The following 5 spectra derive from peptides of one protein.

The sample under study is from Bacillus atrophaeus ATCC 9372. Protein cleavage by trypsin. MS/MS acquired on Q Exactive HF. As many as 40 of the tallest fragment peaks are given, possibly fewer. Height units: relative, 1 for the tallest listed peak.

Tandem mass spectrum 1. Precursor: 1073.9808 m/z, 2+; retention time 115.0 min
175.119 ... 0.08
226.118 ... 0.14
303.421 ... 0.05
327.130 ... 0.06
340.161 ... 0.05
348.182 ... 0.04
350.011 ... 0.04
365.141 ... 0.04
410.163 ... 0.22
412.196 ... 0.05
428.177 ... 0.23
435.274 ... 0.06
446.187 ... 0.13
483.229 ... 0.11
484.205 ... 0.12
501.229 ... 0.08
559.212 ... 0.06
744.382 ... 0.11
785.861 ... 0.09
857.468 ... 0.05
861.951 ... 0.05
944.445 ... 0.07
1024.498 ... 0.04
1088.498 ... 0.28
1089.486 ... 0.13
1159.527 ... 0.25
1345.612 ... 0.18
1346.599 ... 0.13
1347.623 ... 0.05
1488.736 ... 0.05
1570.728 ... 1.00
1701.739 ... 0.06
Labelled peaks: 175.119 y1+, 435.274 y3+, 944.445 y6+, 1088.498 y8+, 1159.527 y9+, 1345.612 y10+, 1570.728 y12+, 785.861 y12++, 1701.739 y13+, 446.187 b4+, 327.130 b3-H2O+, 428.177 b4-H2O+, 559.212 b5-H2O+, 226.118 PQ internal, 412.196 PQW internal
First choice: ETNTMPQWAGSC[Carbamidomethyl]WYFLR
Probability: 99%
Lower-ranked matches: n/a

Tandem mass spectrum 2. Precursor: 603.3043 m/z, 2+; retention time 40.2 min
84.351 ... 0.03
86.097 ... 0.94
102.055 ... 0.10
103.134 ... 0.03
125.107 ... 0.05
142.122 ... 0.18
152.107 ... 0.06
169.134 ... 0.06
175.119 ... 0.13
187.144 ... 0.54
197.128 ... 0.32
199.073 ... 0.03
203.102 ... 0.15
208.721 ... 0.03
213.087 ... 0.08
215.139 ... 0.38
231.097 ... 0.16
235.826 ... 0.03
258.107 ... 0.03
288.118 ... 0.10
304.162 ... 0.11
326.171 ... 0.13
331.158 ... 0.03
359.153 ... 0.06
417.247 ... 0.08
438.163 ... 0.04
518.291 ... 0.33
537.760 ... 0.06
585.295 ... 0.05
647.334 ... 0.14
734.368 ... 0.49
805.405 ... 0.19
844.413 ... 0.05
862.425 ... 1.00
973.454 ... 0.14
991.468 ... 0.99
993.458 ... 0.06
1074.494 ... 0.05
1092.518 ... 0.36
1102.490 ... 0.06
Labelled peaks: 175.119 y1+, 304.162 y2+, 417.247 y3+, 518.291 y4+, 647.334 y5+, 734.368 y6+, 805.405 y7+, 862.425 y8+, 991.468 y9+, 1092.518 y10+, 215.139 b2+, 844.413 y8-H2O+, 973.454 y9-H2O+, 537.760 y10-H2O++, 197.128 b2-H2O+, 326.171 b3-H2O+, 187.144 a2+, 203.102 TE-CO internal, 213.087 TE-H2O internal, 231.097 TE internal, 258.107 EGA internal, 288.118 TEG internal, 359.153 TEGA internal, 86.097 immonium L/I, 102.055 immonium E
First choice: ITEGASETLER
Probability: 99%
Lower-ranked matches: n/a

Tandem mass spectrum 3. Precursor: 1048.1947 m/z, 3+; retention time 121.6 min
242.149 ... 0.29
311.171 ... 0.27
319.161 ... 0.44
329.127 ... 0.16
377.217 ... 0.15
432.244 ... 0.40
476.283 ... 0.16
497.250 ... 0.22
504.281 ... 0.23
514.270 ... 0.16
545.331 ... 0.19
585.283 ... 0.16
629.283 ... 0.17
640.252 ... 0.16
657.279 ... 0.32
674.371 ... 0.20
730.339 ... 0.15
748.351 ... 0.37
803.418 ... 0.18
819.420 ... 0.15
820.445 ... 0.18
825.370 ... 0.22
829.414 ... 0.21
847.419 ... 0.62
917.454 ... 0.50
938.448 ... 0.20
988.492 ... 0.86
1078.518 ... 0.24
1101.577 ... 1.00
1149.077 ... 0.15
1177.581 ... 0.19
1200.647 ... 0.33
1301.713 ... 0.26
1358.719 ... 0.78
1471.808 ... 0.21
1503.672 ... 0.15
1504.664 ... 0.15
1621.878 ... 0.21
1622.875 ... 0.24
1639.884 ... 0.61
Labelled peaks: 319.161 y3+, 432.244 y4+, 545.331 y5+, 674.371 y6+, 803.418 y7+, 917.454 y8+, 988.492 y9+, 1101.577 y10+, 1200.647 y11+, 1358.719 y13+, 1471.808 y14+, 1639.884 y16+, 820.445 y16++, 242.149 b3+, 504.281 b5+, 748.351 b7+, 847.419 b8+, 1503.672 b13+, 1621.878 y16-H2O+, 1622.875 y16-NH3+, 730.339 b7-H2O+, 829.414 b8-H2O+, 476.283 a5+, 819.420 a8+, 311.171 PVN internal, 329.127 C[Carbamidomethyl]PA internal, 497.250 PVNW internal, 657.279 PVNWC[Carbamidomethyl] internal, 1504.664 b13+ 13C
First choice: GLAYVDEVPVNWC[Carbamidomethyl]PALGTVLANEEIIDGK
Probability: 99%
Lower-ranked matches: n/a

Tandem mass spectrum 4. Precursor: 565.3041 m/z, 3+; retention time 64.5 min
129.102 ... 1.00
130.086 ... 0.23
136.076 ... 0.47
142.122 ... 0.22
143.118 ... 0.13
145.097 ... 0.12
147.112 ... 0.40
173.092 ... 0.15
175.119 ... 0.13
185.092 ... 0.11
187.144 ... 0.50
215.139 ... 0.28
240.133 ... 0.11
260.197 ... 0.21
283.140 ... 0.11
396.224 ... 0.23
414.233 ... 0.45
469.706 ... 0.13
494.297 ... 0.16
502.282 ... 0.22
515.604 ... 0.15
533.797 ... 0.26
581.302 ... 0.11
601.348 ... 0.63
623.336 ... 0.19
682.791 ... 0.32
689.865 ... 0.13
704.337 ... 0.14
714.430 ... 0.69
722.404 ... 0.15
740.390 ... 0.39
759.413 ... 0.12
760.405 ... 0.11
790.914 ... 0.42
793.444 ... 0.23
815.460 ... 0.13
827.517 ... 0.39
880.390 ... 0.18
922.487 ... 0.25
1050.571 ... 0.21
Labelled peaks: 147.112 y1+, 260.197 y2+, 494.297 y4+, 623.336 y5+, 722.404 y6+, 793.444 y7+, 922.487 y8+, 1050.571 y9+, 689.865 y12++, 740.390 y13++, 790.914 y14++, 215.139 b2+, 129.102 y1-H2O+, 130.086 y1-NH3+, 581.302 y10-NH3++, 187.144 a2+, 145.097 TA-CO internal, 173.092 TA internal, 136.076 immonium Y
First choice: ITTAEQKEAVEAYIK
Probability: 99%
Lower-ranked matches: n/a

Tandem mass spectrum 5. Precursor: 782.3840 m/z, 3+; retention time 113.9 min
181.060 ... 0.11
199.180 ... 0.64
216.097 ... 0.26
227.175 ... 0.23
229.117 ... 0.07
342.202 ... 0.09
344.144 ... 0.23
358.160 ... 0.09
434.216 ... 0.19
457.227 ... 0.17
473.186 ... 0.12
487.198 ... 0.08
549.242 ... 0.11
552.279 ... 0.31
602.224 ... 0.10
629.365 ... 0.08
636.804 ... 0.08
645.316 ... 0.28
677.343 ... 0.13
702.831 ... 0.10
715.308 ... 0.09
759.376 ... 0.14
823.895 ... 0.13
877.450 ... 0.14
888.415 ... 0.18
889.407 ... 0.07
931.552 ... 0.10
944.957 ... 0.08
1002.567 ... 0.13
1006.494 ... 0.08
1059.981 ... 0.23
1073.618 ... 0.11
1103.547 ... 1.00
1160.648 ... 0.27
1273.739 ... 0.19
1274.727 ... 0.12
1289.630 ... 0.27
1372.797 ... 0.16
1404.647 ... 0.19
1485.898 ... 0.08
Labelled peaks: 434.216 y3+, 549.242 y4+, 677.343 y5+, 877.450 y7+, 1006.494 y8+, 1103.547 y9+, 552.279 y9++, 1289.630 y10+, 645.316 y10++, 1404.647 y11+, 702.831 y11++, 759.376 y12++, 823.895 y13++, 888.415 y14++, 944.957 y15++, 1059.981 y17++, 227.175 b2+, 342.202 b3+, 457.227 b4+, 636.804 y10-NH3++, 199.180 a2+, 229.117 LD internal, 344.144 LDD internal, 358.160 DLE internal, 473.186 DDLE internal, 487.198 DLEE internal
First choice: LLDDLEELDWPESIKDMQR
Probability: 99%
Lower-ranked matches: n/a
Likely interfering peptide: SQNESVDVIVISAASELDVIKK [z=3] - 216.097 b2+, 1073.618 y10+, 1160.648 y11+, 1273.739 y12+, 1372.797 y13+

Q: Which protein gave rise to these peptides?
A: Leucine--tRNA ligase (leuS, A0ABM5M0D6).

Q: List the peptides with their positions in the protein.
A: GLAYVDEVPVNWCPALGTVLANEEIIDGK (146-174), LLDDLEELDWPESIKDMQR (201-219), ITTAEQKEAVEAYIK (269-283), ETNTMPQWAGSCWYFLR (486-502), ITEGASETLER (645-655).

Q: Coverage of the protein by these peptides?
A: 91 of 804 residues (11%).